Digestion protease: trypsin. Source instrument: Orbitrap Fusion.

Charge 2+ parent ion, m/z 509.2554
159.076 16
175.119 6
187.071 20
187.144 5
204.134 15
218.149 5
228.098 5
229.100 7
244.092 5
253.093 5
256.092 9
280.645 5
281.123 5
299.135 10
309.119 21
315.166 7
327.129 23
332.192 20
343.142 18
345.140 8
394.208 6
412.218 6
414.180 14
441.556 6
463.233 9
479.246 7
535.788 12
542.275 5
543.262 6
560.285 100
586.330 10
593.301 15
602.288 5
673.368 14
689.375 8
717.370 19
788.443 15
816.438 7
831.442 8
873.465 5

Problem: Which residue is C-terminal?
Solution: That is lysine (K).

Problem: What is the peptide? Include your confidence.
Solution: ADGTIPMNAK
Reliability: 99%
Could also be: none found

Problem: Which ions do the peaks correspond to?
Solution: 159.076 (a(2)); 187.071 (b(2)); 218.149 (y(2)); 229.100 (int. PM); 244.092 (b(3)); 280.645 (y(5)^2); 315.166 (y(3)-NH3); 327.129 (b(4)-H2O); 332.192 (y(3)); 343.142 (int. PMN); 345.140 (b(4)); 414.180 (int. PMNA); 463.233 (y(4)); 543.262 (y(5)-NH3); 560.285 (y(5)); 673.368 (y(6)); 831.442 (y(8))

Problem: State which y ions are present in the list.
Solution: y2, y3, y4, y5, y6 and y8.